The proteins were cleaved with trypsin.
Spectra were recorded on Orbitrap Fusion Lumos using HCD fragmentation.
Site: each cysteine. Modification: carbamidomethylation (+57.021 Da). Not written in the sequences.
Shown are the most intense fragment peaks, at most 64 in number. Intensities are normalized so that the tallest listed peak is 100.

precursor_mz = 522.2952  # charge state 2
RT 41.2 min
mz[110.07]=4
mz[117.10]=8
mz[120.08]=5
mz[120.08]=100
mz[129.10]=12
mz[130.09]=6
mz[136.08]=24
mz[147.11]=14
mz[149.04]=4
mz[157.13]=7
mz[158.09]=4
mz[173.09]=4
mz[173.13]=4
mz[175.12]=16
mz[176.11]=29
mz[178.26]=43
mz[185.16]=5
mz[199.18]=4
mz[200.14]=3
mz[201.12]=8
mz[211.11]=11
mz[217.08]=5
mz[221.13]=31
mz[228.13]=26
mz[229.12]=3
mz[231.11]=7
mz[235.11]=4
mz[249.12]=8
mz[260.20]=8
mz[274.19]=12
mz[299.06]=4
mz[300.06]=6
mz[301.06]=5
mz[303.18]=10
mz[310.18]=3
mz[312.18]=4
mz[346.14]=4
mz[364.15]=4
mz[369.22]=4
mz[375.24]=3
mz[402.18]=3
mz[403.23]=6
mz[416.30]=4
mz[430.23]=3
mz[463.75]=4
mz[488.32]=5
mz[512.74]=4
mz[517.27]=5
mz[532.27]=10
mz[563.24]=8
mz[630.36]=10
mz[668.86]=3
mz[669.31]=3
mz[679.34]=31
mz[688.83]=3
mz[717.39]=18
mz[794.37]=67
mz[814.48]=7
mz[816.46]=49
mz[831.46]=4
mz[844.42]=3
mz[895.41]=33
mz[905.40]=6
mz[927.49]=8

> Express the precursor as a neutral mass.
Neutral mass = 2 × (m/z − 1.00728) = 1042.576 Da.

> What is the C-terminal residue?
It is arginine (R).

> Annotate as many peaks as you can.
175.12 y(1), 375.24 y(3), 488.32 y(4), 717.39 y(6), 816.46 y(7), 228.13 b(2), 158.09 y(1)-NH3, 927.49 y(8)-NH3, 463.75 y(8)-H2O²⁺, 211.11 b(2)-NH3, 310.18 b(3)-NH3, 200.14 a(2)

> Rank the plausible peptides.
1. VQVNDIISR	high, 99%
Apparently also in the isolation window: FTDFEEVR (2+), giving 249.12 b(2), 274.19 y(2), 364.15 b(3), 403.23 y(3), 532.27 y(4), 679.34 y(5), 794.37 y(6), 895.41 y(7)